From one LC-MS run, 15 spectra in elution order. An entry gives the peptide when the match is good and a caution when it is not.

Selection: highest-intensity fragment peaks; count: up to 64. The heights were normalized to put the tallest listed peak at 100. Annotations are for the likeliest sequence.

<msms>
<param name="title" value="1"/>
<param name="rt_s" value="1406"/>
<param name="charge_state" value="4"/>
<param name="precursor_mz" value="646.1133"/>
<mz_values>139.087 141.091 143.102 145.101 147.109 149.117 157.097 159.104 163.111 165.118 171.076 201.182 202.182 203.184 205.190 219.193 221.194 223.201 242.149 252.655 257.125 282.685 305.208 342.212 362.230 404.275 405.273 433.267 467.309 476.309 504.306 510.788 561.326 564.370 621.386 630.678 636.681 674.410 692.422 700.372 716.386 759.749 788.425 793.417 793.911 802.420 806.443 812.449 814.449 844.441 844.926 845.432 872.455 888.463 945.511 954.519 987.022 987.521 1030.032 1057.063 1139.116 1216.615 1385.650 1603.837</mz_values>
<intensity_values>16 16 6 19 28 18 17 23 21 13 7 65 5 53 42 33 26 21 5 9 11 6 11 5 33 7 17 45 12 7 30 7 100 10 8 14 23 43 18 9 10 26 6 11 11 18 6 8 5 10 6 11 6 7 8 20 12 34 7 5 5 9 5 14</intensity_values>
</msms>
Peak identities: 561.33 [b4], 433.27 [b2], 674.41 [b5], 362.23 [b1], 504.31 [b3], 636.68 [y13+++], 954.52 [y13++], 692.42 [y4], 405.27 [a2], 630.68 [b14+++], 945.51 [b14++], 621.39 [y3], 510.79 [y7++], 888.46 [int P[Oxidation]GP[Oxidation]K[iTRAQ8plex]GD], 476.31 [a3], 282.69 [y2++], 1057.06 [b17-H2O++], 242.15 [int AGL]
ID: [iTRAQ8plex]-GAAGLP[Oxidation]GP[Oxidation]K[iTRAQ8plex]GDRGDAGP[Oxidation]K[iTRAQ8plex]
P(correct): 0.70
Also possible: other (confidence 0.30)

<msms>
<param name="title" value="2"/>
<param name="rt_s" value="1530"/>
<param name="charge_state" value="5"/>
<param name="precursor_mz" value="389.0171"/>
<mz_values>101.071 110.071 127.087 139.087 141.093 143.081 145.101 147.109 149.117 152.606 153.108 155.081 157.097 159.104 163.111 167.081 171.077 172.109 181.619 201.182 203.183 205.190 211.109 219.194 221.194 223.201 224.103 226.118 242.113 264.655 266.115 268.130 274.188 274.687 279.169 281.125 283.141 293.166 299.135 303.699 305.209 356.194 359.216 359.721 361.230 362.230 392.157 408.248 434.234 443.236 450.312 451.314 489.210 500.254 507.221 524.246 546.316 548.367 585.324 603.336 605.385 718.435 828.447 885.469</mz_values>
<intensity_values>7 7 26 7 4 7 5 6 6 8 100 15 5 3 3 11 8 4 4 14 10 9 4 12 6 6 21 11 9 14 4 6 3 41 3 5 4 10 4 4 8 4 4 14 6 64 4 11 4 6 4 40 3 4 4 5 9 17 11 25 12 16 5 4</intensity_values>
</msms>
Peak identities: 362.23 [b1], 274.69 [y2++], 451.31 [y1], 603.34 [b4], 224.10 [int PSG-H2O], 548.37 [y2], 718.44 [y4], 359.72 [y4++], 605.39 [y3], 408.25 [y5++], 585.32 [b4-H2O], 242.11 [int PSG], 546.32 [b3], 305.21 [cleaved tag], 101.07 [Q immonium], 524.25 [int PSGPQG], 828.45 [b6], 299.14 [int GPSG], 885.47 [b7]
ID: [iTRAQ8plex]-GPSGPQGPSGPP[Oxidation]GPK[iTRAQ8plex]
P(correct): 0.90

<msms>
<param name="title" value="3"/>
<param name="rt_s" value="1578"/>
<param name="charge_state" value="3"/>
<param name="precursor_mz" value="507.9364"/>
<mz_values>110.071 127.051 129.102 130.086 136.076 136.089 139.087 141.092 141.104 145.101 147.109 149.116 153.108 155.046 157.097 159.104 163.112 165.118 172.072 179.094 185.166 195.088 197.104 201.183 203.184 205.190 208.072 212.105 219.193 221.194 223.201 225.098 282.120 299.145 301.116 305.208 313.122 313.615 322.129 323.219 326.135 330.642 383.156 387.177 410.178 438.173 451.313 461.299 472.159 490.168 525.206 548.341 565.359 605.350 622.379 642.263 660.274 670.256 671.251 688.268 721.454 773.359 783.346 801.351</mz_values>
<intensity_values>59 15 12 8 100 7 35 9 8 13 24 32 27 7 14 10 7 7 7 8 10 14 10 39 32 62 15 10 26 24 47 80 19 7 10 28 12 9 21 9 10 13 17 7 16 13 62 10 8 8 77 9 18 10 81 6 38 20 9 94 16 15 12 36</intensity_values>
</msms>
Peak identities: 136.08 [Y immonium], 688.27 [b6], 622.38 [y3], 225.10 [b2], 525.21 [b5], 451.31 [y1], 110.07 [H immonium], 660.27 [a6], 801.35 [b7], 670.26 [b6-H2O], 282.12 [b3], 565.36 [y2], 410.18 [b4], 721.45 [y4], 773.36 [a7], 157.10 [int VG], 195.09 [int HG], 438.17 [int HGQD], 129.10 [int VG-CO], 783.35 [b7-H2O], 197.10 [a2], 605.35 [y3-NH3], 301.12 [int GQD], 172.07 [int GN]
ID: SHGQDYLVGNK[iTRAQ8plex]
P(correct): 0.99

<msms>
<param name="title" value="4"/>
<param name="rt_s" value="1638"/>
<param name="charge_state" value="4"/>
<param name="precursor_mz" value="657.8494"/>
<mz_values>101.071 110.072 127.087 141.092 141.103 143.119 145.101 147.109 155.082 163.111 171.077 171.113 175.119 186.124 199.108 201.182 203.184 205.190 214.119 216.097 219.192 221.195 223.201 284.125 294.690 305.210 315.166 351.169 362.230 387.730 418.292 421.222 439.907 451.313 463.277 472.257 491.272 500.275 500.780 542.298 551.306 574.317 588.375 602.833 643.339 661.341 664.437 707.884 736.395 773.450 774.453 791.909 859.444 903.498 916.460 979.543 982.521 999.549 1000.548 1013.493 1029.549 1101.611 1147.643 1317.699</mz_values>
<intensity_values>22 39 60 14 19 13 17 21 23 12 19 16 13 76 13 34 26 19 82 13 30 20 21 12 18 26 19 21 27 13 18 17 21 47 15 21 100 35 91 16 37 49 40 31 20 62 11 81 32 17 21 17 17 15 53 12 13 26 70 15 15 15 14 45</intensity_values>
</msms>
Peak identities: 491.27 [b2], 707.88 [y11++], 661.34 [b4], 916.46 [b7], 574.32 [y8++], 1317.70 [y10], 736.40 [y12++], 602.83 [y9++], 362.23 [b1], 305.21 [cleaved tag], 101.07 [Q immonium], 472.26 [y11+++], 439.91 [y10+++], 643.34 [b4-H2O], 791.91 [y13-NH3++], 859.44 [b6], 463.28 [a2], 1029.55 [b8], 1147.64 [y8], 175.12 [y1], 979.54 [y6], 664.44 [y3]
ID: [iTRAQ8plex]-GEP[Oxidation]GPTGIQGPP[Oxidation]GPAGEEGK[iTRAQ8plex]R
P(correct): 0.75
Also possible: other (confidence 0.25)

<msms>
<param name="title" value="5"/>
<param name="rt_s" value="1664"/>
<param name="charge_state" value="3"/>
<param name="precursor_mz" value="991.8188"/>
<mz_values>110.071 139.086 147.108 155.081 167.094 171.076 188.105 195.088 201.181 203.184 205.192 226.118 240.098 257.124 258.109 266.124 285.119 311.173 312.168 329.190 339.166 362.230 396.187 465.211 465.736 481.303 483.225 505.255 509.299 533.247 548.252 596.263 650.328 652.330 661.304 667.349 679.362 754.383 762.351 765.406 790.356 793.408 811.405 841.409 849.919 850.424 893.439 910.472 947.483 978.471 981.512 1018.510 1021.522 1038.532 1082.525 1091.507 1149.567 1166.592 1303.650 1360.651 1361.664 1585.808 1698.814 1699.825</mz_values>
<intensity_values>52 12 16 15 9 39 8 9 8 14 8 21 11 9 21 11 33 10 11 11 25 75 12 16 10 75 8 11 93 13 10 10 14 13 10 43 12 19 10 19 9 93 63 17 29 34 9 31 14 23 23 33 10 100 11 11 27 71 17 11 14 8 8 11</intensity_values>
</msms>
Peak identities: 1038.53 [y12], 509.30 [b2], 793.41 [b5], 481.30 [a2], 362.23 [b1], 1166.59 [y13], 811.41 [y9], 110.07 [H immonium], 667.35 [y7], 171.08 [int P[Oxidation]G], 850.42 [y19++ isotope], 1018.51 [b8], 285.12 [int P[Oxidation]GN], 910.47 [y10], 849.92 [y19++], 1149.57 [y13-NH3], 339.17 [int PGAP[Oxidation]], 978.47 [y22++], 981.51 [y11], 258.11 [int P[Oxidation]GS], 226.12 [int PGA], 754.38 [y8], 1303.65 [y14], 841.41 [y19-NH3++], 155.08 [int PG], 947.48 [b7], 650.33 [y7-NH3], 1361.66 [y15 isotope], 652.33 [y14++], 533.25 [int P[Oxidation]GPAGH], 679.36 [b4], 396.19 [int PGAP[Oxidation]G], 312.17 [y3-NH3], 240.10 [int P[Oxidation]GS-H2O], 1360.65 [y15], 1082.53 [y25-NH3++], 266.12 [int HQ], 1699.83 [y19 isotope], 329.19 [y3], 1021.52 [y12-NH3], 548.25 [int PAGHQG], 167.09 [int GH-CO], 195.09 [int GH], 893.44 [y20++], 257.12 [int QGA], 1698.81 [y19], 1585.81 [y18]
ID: [iTRAQ8plex]-GFP[Oxidation]GNPGAP[Oxidation]GSP[Oxidation]GPAGHQGAVGSP[Oxidation]GPAGPR
P(correct): 0.65
Also possible: other (confidence 0.35)

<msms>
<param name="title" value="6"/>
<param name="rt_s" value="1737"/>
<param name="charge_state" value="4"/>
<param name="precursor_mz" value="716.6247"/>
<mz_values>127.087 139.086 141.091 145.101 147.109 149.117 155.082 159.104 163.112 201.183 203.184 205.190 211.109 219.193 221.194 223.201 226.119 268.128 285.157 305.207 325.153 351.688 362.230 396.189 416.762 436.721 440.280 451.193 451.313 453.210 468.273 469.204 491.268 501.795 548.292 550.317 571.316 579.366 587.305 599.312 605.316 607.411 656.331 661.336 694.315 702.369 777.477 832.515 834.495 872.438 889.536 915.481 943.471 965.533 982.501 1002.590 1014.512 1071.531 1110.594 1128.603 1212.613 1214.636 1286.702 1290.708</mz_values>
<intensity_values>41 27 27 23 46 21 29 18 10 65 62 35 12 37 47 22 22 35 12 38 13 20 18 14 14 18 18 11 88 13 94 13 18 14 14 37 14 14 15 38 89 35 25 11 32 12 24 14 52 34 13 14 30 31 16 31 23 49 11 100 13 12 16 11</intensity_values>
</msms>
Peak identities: 605.32 [b4], 451.31 [y1], 1071.53 [b10], 550.32 [y8++], 607.41 [y3], 268.13 [int GPP[Oxidation]], 872.44 [b7], 1002.59 [y7], 943.47 [b8], 1014.51 [b9], 226.12 [int AGP], 491.27 [b2], 362.23 [b1], 587.31 [b4-H2O], 501.80 [y7++], 416.76 [y5++], 915.48 [a8], 832.52 [y5], 396.19 [int P[Oxidation]GPQ], 548.29 [b3], 469.20 [int PP[Oxidation]GGSG], 453.21 [int P[Oxidation]GPQG], 889.54 [y6], 702.37 [b5]
ID: [iTRAQ8plex]-GEGGPP[Oxidation]GAAGPP[Oxidation]GGSGPAGPP[Oxidation]GPQGVK[iTRAQ8plex]
P(correct): 0.65
Also possible: other (confidence 0.35)

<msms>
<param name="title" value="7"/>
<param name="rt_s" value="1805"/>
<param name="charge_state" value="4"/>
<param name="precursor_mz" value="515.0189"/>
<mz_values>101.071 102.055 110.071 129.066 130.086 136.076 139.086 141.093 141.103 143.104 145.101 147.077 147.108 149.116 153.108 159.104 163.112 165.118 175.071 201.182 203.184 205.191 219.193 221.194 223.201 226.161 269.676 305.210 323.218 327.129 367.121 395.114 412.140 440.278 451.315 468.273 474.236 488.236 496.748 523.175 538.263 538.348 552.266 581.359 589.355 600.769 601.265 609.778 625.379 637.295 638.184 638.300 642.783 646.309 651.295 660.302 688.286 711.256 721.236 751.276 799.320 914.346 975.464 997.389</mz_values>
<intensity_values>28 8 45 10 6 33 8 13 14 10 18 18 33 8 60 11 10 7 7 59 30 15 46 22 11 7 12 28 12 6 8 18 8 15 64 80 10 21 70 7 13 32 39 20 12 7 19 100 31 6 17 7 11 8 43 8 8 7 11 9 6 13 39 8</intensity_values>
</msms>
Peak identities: 609.78 [b7++], 468.27 [b1], 451.32 [y1], 110.07 [H immonium], 651.30 [b8-H2O++], 552.27 [b6++], 975.46 [b5], 136.08 [Y immonium], 538.35 [y2], 625.38 [y3], 101.07 [Q immonium], 305.21 [cleaved tag], 488.24 [b5++], 581.36 [b2], 601.27 [b7-NH3++], 395.11 [int C[Carbamidomethyl]D[Dehydrated]H], 147.08 [int SS-CO], 440.28 [a1], 269.68 [y2++], 660.30 [b8++], 226.16 [y1++], 175.07 [int SS], 600.77 [b7-H2O++]
ID: [iTRAQ8plex]-YIC[Carbamidomethyl]D[Dehydrated]HQDTLSSK[iTRAQ8plex]
P(correct): 0.85
Also possible: other (confidence 0.15)

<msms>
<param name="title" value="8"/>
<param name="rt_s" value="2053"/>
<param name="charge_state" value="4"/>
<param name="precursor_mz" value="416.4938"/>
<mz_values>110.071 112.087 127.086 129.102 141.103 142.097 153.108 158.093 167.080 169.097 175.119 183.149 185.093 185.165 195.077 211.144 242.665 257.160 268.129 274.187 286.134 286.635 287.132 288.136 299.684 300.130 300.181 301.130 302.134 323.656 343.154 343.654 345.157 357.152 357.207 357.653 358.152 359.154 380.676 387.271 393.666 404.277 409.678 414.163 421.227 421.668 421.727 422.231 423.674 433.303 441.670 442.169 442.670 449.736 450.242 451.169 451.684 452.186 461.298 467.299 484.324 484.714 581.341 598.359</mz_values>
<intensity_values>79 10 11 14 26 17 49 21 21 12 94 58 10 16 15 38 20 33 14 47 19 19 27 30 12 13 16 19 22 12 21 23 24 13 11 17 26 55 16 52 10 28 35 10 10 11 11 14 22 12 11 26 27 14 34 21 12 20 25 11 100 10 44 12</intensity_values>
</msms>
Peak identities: 484.32 [y4], 175.12 [y1], 110.07 [H immonium], 387.27 [y3], 274.19 [y2], 257.16 [y2-NH3], 404.28 [b1], 158.09 [y1-NH3], 242.67 [y4++], 449.74 [b5++], 299.68 [b2++], 598.36 [b2], 467.30 [y4-NH3], 421.73 [b4++ isotope], 421.23 [b4++], 112.09 [R-NH3 immonium]
ID: [iTRAQ8plex]-VH[Carbamidomethyl]NEGLPAPIVR
P(correct): 0.70
Also possible: other (confidence 0.30)

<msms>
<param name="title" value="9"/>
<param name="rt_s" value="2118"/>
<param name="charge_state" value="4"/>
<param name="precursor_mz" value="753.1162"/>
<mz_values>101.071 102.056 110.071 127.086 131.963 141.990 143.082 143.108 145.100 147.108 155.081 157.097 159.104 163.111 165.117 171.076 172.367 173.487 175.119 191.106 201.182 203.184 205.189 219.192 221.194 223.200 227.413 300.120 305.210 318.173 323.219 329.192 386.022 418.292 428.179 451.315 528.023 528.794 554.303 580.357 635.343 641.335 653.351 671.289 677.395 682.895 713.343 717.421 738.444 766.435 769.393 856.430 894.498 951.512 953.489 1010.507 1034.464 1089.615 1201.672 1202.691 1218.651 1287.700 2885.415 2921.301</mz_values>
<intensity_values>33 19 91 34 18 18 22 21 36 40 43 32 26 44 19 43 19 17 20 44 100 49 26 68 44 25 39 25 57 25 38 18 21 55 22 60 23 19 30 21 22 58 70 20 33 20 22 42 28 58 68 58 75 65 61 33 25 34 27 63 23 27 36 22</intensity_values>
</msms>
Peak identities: 894.50 [b6], 653.35 [b4], 769.39 [y9], 951.51 [b7], 953.49 [y11], 641.34 [y7], 856.43 [y10], 766.44 [b5], 305.21 [cleaved tag], 1010.51 [y12], 101.07 [Q immonium], 554.30 [y6], 738.44 [a5], 300.12 [int P[Oxidation]GE], 1218.65 [b10], 635.34 [b4-H2O], 428.18 [int P[Oxidation]GEQ], 175.12 [y1], 102.06 [E immonium], 329.19 [y3]
ID: [iTRAQ8plex]-GFSGLQGPP[Oxidation]GPP[Oxidation]GSP[Oxidation]GEQGPSGASGPAGPR
P(correct): 0.30
Also possible: other (confidence 0.70)

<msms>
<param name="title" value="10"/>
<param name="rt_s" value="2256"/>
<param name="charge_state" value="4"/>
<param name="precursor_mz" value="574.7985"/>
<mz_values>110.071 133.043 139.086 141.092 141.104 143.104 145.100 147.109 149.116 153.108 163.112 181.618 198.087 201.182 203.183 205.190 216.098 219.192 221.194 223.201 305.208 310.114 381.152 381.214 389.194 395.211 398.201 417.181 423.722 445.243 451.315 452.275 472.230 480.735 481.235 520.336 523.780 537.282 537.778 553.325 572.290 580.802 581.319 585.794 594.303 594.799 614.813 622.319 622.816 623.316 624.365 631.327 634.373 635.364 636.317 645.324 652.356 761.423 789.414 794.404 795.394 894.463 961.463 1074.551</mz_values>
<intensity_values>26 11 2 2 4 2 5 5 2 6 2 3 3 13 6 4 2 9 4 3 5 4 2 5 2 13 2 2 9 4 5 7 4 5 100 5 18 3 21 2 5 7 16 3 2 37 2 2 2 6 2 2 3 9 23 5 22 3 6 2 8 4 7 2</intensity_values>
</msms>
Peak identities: 481.24 [b6++], 594.80 [b8++], 110.07 [H immonium], 636.32 [b9-H2O++], 652.36 [b3], 537.78 [b7++], 581.32 [b2], 395.21 [b4++], 133.04 [C(cam) immonium], 635.36 [y3], 423.72 [b5++], 795.39 [y4], 961.46 [b6], 452.28 [b1], 789.41 [b4], 645.32 [b9++], 305.21 [cleaved tag], 451.32 [y1], 520.34 [y2-H2O], 310.11 [int HGD], 894.46 [y5], 472.23 [b6-H2O++], 585.79 [b8-H2O++], 198.09 [int NT-H2O], 761.42 [a4], 389.19 [y4-H2O++], 381.15 [int AHGD], 624.37 [a3], 398.20 [y4++], 553.33 [a2], 1074.55 [b7], 216.10 [int NT]
ID: [iTRAQ8plex]-FEAHGDINTIVC[Carbamidomethyl]N[Ammonia-loss]SK[iTRAQ8plex]
P(correct): 0.75
Also possible: other (confidence 0.25)

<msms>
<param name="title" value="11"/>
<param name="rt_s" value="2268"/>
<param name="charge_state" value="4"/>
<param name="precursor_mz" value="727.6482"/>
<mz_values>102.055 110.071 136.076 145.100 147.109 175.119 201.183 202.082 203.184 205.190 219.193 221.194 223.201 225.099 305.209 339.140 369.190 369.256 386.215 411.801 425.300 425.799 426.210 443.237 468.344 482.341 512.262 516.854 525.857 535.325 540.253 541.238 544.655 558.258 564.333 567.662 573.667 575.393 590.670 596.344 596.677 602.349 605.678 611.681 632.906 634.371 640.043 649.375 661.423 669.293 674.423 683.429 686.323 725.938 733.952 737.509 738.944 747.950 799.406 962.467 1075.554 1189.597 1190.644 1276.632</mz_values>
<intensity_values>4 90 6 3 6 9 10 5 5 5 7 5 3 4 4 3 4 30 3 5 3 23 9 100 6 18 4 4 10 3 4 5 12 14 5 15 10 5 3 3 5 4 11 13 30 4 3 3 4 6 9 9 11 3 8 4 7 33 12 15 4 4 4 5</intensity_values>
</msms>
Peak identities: 443.24 [y4], 110.07 [H immonium], 747.95 [b8++], 632.91 [b6++], 369.26 [b1++], 425.80 [b2++], 482.34 [b3++], 962.47 [y8], 558.26 [y5], 611.68 [b11+++], 544.66 [b9+++], 799.41 [y7], 686.32 [y6], 573.67 [b10+++], 525.86 [b4++], 674.42 [b7-H2O++], 683.43 [b7++], 426.21 [y4-NH3], 175.12 [y1], 738.94 [b8-H2O++], 136.08 [Y immonium], 669.29 [y6-NH3], 575.39 [b5++], 1276.63 [y11], 541.24 [y5-NH3], 202.08 [int SN], 225.10 [int HS], 516.85 [b4-H2O++], 102.06 [E immonium], 737.51 [b1], 369.19 [y3-NH3], 1189.60 [y10], 1075.55 [y9], 339.14 [int HSN], 386.22 [y3], 649.38 [b12+++]
ID: [iTRAQ8plex]-K[iTRAQ8plex]LISVDTEHSNIYLQN[Deamidated]GPNR
P(correct): 0.99

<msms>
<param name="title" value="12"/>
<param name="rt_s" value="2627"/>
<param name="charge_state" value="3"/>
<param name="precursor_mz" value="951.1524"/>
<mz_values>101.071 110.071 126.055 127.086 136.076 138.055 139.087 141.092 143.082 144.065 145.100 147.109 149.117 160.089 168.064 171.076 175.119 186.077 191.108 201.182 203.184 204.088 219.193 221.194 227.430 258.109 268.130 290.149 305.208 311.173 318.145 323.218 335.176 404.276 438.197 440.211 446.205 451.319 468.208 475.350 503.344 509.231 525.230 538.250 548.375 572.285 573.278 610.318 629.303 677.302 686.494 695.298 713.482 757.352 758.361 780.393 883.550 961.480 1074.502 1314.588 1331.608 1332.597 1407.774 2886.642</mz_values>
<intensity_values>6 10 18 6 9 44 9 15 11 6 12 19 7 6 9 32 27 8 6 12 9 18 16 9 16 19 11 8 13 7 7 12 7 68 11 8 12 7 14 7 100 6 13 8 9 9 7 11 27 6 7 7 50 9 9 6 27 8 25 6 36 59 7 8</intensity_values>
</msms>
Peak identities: 503.34 [b2], 404.28 [b1], 713.48 [b4], 1331.61 [y13], 171.08 [int P[Oxidation]G], 883.55 [b6], 175.12 [y1], 629.30 [y6], 1074.50 [y10], 258.11 [int GAE], 468.21 [int PP[Oxidation]GAE], 525.23 [int PP[Oxidation]GAEG], 446.21 [int P[Oxidation]GFQ], 268.13 [int P[Oxidation]GP], 143.08 [int P[Oxidation]G-CO], 438.20 [int P[Oxidation]GPP[Oxidation]G], 572.29 [y5], 757.35 [y7], 290.15 [y2], 318.15 [int P[Oxidation]GF], 475.35 [a2], 1407.77 [b12], 101.07 [Q immonium], 1314.59 [y13-NH3]
ID: [iTRAQ8plex]-VVPLP[Oxidation]GPP[Oxidation]GAEGLP[Oxidation]GSP[Oxidation]GFQGPQGDR
P(correct): 0.35
Also possible: other (confidence 0.65)

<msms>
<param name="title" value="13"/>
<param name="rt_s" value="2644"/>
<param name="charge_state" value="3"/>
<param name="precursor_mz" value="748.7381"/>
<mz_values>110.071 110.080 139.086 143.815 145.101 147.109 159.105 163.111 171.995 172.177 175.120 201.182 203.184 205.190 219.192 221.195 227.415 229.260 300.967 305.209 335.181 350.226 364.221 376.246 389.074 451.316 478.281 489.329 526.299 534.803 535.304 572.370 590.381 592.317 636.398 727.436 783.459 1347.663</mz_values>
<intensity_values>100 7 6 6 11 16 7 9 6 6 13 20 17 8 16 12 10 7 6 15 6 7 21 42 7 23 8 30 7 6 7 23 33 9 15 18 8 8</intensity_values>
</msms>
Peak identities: 110.07 [H immonium], 376.25 [b1], 590.38 [b3], 489.33 [b2], 572.37 [b3-H2O], 451.32 [y1], 364.22 [b4++], 727.44 [b4], 305.21 [cleaved tag], 636.40 [y3], 592.32 [b8++], 783.46 [y4], 478.28 [b6++], 526.30 [b7-H2O++], 535.30 [b7++]
ID: [iTRAQ8plex]-AITHLN[Deamidated]NNFMFGQK[iTRAQ8plex]
P(correct): 0.55
Also possible: [iTRAQ8plex]-AITHLNNN[Deamidated]FMFGQK[iTRAQ8plex] (confidence 0.25); [iTRAQ8plex]-AITHLNN[Deamidated]NFMFGQK[iTRAQ8plex] (confidence 0.15)
The doubt is over which residue is modified.

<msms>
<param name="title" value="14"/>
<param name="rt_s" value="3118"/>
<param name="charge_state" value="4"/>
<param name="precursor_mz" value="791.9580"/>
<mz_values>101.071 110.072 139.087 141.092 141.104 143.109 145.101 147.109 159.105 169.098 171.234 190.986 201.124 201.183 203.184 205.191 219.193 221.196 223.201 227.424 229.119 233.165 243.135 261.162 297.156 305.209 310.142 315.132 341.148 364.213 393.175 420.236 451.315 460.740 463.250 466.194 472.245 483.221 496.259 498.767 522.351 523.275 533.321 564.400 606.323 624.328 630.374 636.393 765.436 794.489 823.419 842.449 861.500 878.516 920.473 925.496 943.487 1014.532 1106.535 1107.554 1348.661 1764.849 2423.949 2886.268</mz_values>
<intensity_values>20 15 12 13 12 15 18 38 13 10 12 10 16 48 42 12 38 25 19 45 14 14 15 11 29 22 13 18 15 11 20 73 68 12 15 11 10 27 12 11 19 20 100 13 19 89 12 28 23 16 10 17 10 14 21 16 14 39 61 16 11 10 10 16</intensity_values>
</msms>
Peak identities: 533.32 [b2], 420.24 [b1], 451.32 [y1], 1014.53 [b7], 305.21 [cleaved tag], 101.07 [Q immonium], 842.45 [b5], 925.50 [b6-H2O], 794.49 [y4], 943.49 [b6], 564.40 [y2], 630.37 [b3]
ID: [iTRAQ8plex]-DLPPDTALLDLQN[Deamidated]NK[iTRAQ8plex]ITEIK[iTRAQ8plex]
P(correct): 0.35
Also possible: [iTRAQ8plex]-DLPPDTALLDLQNN[Deamidated]K[iTRAQ8plex]ITEIK[iTRAQ8plex] (confidence 0.30); [iTRAQ8plex]-DLPPDTALLDLQNNK[iTRAQ8plex]ITEIK[iTRAQ8plex] isolated at M+1 (confidence 0.15); [iTRAQ8plex]-DLPPDTALLDLQ[Deamidated]NNK[iTRAQ8plex]ITEIK[iTRAQ8plex] (confidence 0.10)
The extra dalton could be deamidation or an isotope peak.

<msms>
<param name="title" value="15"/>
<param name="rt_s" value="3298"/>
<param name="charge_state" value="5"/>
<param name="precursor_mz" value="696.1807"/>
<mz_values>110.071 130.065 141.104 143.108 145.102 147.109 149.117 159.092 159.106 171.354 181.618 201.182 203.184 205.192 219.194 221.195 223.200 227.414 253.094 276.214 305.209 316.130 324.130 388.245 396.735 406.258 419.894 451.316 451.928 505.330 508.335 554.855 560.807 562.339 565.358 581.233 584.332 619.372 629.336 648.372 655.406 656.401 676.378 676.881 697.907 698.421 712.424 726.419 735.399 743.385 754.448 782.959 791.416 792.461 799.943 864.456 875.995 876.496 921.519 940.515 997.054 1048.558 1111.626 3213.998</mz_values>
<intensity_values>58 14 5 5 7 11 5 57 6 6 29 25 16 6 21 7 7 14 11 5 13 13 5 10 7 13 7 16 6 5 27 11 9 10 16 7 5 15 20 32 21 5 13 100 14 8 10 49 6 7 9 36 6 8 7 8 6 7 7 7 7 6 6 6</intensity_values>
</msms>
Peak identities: 676.88 [b7++], 110.07 [H immonium], 159.09 [W immonium], 726.42 [b8++], 782.96 [b9++], 508.34 [y2], 655.41 [y3], 629.34 [y8++], 451.32 [y1], 619.37 [b4], 406.26 [b1], 305.21 [cleaved tag], 316.13 [int WE], 562.34 [b3], 560.81 [y7++], 792.46 [y4], 419.89 [y8+++], 876.50 [b10++ isotope], 921.52 [y5], 997.05 [b12++], 940.52 [b11++], 396.74 [y4++], 791.42 [int GK[iTRAQ8plex]ED[Carbamidomethyl]], 876.00 [b10++], 505.33 [b2]
ID: [iTRAQ8plex]-TVGGK[iTRAQ8plex]ED[Carbamidomethyl]VIWELLNHAQEHFGK[iTRAQ8plex]
P(correct): 0.30
Also possible: [iTRAQ8plex]-TVGGK[iTRAQ8plex]E[Carbamidomethyl]DVIWELLNHAQEHFGK[iTRAQ8plex] (confidence 0.25); other (confidence 0.45)
The doubt is over which residue is modified.

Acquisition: The sample was prepared from Capra hircus. Sample conditions: strain: Anhui white goat; material: ovary; itraq mix: prepubertal and pubertal ovaries. Digested with trypsin. Data were collected on Q Exactive HF.